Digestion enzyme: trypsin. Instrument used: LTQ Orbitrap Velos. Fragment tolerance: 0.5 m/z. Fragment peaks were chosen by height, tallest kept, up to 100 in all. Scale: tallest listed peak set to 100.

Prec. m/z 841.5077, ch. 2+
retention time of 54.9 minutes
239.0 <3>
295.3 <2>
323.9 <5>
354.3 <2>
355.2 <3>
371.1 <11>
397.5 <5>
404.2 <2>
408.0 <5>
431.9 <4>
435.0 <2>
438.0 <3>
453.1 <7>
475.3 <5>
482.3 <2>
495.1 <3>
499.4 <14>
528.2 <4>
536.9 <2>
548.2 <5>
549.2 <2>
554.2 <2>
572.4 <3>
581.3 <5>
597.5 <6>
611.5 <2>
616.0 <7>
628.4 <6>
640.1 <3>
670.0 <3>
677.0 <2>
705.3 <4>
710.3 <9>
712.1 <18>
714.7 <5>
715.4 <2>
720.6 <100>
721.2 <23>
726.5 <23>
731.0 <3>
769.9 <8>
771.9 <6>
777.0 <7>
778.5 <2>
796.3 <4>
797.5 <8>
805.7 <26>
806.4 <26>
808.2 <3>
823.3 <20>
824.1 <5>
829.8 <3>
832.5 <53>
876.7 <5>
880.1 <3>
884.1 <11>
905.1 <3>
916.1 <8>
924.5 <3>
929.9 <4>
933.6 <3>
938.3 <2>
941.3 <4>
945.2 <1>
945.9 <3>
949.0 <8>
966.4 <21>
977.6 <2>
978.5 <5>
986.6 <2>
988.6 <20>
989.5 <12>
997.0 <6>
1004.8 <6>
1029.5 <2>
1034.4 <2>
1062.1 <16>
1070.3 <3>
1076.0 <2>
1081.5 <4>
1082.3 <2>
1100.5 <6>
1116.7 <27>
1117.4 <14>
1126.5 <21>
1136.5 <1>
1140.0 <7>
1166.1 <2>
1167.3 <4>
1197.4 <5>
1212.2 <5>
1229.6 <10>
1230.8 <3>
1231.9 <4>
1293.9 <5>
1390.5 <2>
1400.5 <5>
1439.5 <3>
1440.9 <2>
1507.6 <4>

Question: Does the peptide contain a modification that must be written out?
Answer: Negative.

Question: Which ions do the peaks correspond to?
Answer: y3-NH3 (354.3); y3 (371.1); y4-NH3 (482.3); y4 (499.4); y12^2+ (720.6); y6 (726.5); y13^2+ (777.0); precursor-H2O^2+ (832.5); y8 (988.6); y8 13C (989.5); y9 (1116.7); y10 (1229.6); y10 13C (1230.8); b11-H2O (1293.9)

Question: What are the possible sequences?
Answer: EIPIIKFDLNKPVR [almost certain, 99%]

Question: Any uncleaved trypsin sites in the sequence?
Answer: The enzyme failed to cut after K6, giving a count of 1.

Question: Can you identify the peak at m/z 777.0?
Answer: At m/z 777.0: y13^2+, corresponding to the last 13 residues (IPIIKFDLNKPVR), charge 2+.